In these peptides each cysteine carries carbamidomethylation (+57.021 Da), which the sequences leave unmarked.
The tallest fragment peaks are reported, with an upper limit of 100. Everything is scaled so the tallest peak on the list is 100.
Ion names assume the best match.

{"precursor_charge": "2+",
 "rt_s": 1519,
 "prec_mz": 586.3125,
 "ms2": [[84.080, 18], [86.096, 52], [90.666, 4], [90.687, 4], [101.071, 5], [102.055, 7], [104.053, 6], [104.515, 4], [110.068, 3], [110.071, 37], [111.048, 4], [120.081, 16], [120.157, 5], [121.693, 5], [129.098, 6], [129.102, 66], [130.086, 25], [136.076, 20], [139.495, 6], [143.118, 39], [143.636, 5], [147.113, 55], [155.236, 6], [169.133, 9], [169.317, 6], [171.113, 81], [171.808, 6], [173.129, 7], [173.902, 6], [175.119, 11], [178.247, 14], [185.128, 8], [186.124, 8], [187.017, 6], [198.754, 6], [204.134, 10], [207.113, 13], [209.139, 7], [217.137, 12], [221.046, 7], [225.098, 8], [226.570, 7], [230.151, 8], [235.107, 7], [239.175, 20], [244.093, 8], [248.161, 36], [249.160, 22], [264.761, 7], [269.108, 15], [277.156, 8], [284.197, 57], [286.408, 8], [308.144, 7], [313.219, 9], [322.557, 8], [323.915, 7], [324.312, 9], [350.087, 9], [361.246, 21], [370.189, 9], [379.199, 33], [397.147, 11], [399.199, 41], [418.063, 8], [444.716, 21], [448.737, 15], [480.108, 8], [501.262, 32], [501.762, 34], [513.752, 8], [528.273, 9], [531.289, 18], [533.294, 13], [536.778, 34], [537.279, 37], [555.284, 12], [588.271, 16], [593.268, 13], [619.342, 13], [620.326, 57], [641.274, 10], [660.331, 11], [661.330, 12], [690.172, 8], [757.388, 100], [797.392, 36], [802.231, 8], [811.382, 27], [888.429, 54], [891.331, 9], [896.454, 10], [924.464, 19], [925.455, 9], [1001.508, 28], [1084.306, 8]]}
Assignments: 147.11 (y1), 248.16 (y2), 361.25 (y3), 533.29 (y5), 620.33 (y6), 757.39 (y7), 379.20 (y7++), 888.43 (y8), 444.72 (y8++), 1001.51 (y9), 501.26 (y9++), 536.78 (y10++), 171.11 (b2), 284.20 (b3), 811.38 (b8), 924.46 (b9), 129.10 (y1-H2O), 130.09 (y1-NH3), 230.15 (y2-H2O), 370.19 (y7-H2O++), 528.27 (y10-NH3++), 143.12 (a2), 185.13 (int(AL)), 225.10 (int(HS)), 269.11 (int(MH)), 397.15 (int(HSGN(deam))), 84.08 (imm. K-NH3), 86.10 (imm. L/I), 104.05 (imm. M), 110.07 (imm. H), 501.76 (y9++ isotope), 537.28 (y10++ isotope)
Possible sequences:
1) VALMHSGN(deam)LTK 98%
Elemental formula: C50H86N14O16S
Mass error: +3.2 ppm
Precursor neutral mass: 1170.610 Da

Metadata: The sample was sourced from Prevotella intermedia ATCC 25611 = DSM 20706. Conditions of this sample: strain: ATCC 25611. The sample was digested using trypsin. Data acquired on Orbitrap Fusion Lumos.